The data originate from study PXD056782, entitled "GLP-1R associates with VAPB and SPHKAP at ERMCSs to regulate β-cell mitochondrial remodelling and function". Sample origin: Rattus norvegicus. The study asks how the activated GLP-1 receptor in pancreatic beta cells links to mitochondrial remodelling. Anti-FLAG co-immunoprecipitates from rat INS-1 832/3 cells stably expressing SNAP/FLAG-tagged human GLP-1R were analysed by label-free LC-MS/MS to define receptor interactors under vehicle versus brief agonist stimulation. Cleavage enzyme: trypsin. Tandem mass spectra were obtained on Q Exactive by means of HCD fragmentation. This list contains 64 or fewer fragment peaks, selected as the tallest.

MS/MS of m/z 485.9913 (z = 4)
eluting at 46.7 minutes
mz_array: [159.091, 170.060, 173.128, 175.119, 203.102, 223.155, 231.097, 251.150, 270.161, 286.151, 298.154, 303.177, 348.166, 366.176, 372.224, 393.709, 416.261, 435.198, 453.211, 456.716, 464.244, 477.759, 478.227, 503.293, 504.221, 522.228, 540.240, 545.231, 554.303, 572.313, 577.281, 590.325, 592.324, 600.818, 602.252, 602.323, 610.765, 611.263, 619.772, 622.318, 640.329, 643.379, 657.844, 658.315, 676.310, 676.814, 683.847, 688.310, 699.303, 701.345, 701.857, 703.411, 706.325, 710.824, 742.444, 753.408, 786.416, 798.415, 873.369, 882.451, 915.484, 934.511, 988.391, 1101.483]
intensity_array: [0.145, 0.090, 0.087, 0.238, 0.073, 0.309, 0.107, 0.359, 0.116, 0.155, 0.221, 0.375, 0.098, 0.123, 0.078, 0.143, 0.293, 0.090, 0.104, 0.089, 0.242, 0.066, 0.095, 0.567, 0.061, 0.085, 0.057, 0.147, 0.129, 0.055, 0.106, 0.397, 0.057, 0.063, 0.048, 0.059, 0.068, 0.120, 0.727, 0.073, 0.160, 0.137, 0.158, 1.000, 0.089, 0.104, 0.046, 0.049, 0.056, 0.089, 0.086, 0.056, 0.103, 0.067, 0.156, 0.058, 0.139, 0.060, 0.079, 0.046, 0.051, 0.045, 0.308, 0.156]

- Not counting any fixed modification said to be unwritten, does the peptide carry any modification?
  None to report.

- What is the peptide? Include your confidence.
  HLDSSSNERPDISSIQR (almost certain, 99%)

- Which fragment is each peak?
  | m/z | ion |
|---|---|
| 175.119 | y1 |
| 303.177 | y2 |
| 416.261 | y3 |
| 503.293 | y4 |
| 590.325 | y5 |
| 703.411 | y6 |
| 915.484 | y8 |
| 600.818 | y10++ |
| 657.844 | y11++ |
| 251.150 | b2 |
| 366.176 | b3 |
| 453.211 | b4 |
| 540.240 | b5 |
| 619.772 | b11++ |
| 676.310 | b12++ |
| 286.151 | y2-NH3 |
| 572.313 | y5-H2O |
| 348.166 | b3-H2O |
| 435.198 | b4-H2O |
| 522.228 | b5-H2O |
| 610.765 | b11-H2O++ |
| 611.263 | b11-NH3++ |
| 710.824 | b13-H2O++ |
| 223.155 | a2 |
| 676.814 | b12++ isotope |
Probably co-isolated: KPEPSTLEISDDK (3+, m/z 486.92): y5 577.281, b6 640.329, y6 706.325, b7 753.408, b8 882.451